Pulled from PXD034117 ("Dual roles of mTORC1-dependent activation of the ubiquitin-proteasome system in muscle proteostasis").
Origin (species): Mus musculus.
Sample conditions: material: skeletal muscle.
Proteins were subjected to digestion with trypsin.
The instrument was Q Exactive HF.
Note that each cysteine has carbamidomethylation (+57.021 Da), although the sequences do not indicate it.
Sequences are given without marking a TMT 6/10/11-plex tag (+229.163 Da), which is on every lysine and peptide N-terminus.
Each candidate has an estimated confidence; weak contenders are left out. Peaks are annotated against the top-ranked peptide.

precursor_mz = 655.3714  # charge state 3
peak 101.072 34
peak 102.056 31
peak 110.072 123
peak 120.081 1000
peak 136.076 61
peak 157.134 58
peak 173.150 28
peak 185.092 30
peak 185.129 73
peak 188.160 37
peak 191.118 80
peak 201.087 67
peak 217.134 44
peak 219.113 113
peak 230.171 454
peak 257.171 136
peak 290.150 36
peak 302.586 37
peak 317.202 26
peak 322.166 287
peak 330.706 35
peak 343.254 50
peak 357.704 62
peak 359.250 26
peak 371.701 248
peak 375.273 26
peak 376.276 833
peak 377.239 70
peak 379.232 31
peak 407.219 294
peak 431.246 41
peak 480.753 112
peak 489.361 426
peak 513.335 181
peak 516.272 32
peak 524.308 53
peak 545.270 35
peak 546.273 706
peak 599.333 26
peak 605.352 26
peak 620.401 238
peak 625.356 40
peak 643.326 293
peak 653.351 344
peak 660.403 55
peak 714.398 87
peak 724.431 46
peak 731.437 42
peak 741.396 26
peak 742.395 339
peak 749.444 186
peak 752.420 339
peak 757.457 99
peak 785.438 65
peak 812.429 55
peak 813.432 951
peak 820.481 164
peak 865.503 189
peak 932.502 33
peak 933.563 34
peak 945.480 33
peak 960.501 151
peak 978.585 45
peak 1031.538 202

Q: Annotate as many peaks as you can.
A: immonium E at 102.06; immonium F at 120.08; int. AL-CO at 157.13; int. AL at 185.13; int. AF-CO at 191.12; int. AE at 201.09; int. AF at 219.11; tag ion at 230.17; int. AFA at 290.15; b1 at 317.20; y1-NH3 at 359.25; y1 at 376.28; b2 at 431.25; y2 at 489.36; b3 at 546.27; y3 at 620.40; b4 at 643.33; a5 at 714.40; y4-H2O at 731.44; b5 at 742.40; y4 at 749.44; a6 at 785.44; b6 at 813.43; y5 at 820.48; a7 at 932.50; y6 at 933.56; b7 at 960.50; b8 at 1031.54

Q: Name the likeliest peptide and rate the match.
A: SNDPVAFALAEMLK
P(correct): 99%

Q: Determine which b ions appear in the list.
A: b1, b2, b3, b4, b5, b6, b7 and b8.